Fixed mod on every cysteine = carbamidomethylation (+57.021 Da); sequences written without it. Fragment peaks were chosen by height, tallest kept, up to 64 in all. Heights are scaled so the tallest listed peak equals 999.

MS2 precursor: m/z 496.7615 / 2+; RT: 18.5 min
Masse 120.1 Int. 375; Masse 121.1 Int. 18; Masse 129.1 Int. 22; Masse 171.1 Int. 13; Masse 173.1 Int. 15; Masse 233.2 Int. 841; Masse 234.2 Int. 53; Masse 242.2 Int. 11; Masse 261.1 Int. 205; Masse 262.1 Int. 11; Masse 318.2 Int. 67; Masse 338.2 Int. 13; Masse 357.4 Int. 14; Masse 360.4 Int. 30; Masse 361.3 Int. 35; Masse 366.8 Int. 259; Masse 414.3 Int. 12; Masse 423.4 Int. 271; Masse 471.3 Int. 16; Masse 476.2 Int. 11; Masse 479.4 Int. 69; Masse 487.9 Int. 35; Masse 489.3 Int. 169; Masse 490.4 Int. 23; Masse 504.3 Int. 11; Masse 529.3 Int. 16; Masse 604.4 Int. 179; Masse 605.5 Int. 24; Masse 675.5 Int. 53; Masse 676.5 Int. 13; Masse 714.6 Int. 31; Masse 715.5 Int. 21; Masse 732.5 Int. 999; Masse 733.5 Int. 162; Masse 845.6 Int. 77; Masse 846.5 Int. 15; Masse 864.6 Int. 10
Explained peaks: {"y3": 360.4, "y4": 489.3, "y5": 604.4, "y6": 675.5, "y7": 732.5, "y7²⁺": 366.8, "y8": 845.6, "y8²⁺": 423.4, "b2": 261.1, "b3": 318.2, "b5": 504.3, "y7-H2O": 714.6, "a2": 233.2, "a4": 361.3, "precursor-H2O²⁺": 487.9, "y4 isotope": 490.4, "y6 isotope": 676.5, "y7 isotope": 733.5}
Top candidate: FLGADERGK [firm]
Precursor error: -0.2 ppm | Source protein: Polyribonucleotide nucleotidyltransferase (pnp, A9W8P8) | Protein positions: 677-685 | Organism: Methylorubrum extorquens | Observed mass: 991.508 Da | Order not shown by the fragments: R7-K9

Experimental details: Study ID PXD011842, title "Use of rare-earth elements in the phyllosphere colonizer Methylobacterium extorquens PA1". The specimen is from Methylorubrum extorquens PA1. Recorded for this sample: strain: PA1; material: bacterial cells. Proteins were subjected to digestion with trypsin. Instrument: Orbitrap Fusion, HCD. Expect fragment mass errors of up to 0.5 m/z.